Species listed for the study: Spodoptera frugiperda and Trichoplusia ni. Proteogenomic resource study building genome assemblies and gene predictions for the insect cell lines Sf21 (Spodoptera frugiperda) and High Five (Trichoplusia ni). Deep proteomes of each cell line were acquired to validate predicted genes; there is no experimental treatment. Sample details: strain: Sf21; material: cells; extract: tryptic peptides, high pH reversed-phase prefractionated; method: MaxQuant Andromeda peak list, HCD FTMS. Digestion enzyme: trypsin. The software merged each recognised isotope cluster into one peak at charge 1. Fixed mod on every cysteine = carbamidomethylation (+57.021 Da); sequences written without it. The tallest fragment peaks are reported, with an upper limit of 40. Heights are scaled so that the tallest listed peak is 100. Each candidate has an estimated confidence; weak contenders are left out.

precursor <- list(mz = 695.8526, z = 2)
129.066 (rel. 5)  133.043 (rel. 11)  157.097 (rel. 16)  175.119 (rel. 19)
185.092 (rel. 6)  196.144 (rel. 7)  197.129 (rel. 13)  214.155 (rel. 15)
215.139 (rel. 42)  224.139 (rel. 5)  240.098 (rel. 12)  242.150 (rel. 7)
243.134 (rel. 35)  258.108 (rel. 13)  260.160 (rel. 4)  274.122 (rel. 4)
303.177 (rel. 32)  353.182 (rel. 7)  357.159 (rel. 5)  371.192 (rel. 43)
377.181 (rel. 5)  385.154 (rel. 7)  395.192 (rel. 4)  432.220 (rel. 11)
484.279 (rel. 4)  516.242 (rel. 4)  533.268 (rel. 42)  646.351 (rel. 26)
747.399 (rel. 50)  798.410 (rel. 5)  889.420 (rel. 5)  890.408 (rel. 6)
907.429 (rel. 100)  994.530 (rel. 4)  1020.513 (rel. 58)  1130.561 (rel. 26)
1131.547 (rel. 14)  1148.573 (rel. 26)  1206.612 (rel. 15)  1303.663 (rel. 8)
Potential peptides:
1. LEQLCTITEGAR (prob. 99%)
Modified residues: only the fixed ones
Molecular formula: C57H99N17O21S
Calculated mass: 1389.6922 Da
Precursor error: -1.1 ppm
Matched intensity: 86%
Measured neutral mass: 1389.691 Da
Stretches of unproven order: L1-E2, G10-A11
Fragment matches: 129.066 [int GA], 133.043 [imm(C(cam))], 175.119 [y1+], 214.155 [int QL-CO], 215.139 [a2+], 240.098 [int EQ-H2O], 242.150 [int QL], 243.134 [b2+], 258.108 [int EQ], 274.122 [int LC], 303.177 [y3+], 353.182 [b3-H2O+], 371.192 [b3+], 432.220 [y4+], 484.279 [b4+], 516.242 [y5-NH3+], 533.268 [y5+], 646.351 [y6+], 747.399 [y7+], 889.420 [y8-H2O+], 890.408 [y8-NH3+], 907.429 [y8+], 1020.513 [y9+], 1130.561 [y10-H2O+], 1131.547 [y10-NH3+], 1148.573 [y10+]